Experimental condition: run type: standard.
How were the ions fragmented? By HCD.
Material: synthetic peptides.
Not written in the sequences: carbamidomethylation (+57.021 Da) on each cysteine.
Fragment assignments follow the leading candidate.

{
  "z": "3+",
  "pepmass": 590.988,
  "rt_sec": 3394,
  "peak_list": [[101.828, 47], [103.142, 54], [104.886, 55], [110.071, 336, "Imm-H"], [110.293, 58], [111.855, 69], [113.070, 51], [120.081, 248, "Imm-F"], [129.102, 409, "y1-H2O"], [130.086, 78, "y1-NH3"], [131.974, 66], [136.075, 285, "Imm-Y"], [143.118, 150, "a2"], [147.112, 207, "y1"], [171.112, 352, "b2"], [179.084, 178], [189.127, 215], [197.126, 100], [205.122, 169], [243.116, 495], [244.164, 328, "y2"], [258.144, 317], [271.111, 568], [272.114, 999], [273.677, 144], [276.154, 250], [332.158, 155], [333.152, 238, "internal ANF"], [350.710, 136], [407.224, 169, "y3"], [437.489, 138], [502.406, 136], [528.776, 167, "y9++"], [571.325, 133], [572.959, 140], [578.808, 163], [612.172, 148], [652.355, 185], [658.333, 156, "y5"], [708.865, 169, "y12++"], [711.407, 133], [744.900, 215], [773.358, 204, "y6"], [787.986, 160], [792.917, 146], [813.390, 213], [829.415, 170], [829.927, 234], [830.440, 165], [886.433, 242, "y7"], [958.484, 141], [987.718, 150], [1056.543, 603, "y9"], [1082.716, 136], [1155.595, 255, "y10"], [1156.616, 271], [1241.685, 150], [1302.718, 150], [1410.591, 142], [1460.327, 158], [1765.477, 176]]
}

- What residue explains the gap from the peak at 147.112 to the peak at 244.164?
  Spacing 97.052 -> proline (P), residue mass 97.053.

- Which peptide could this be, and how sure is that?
    IGLANFVGIIDNHYPK | firm, 99%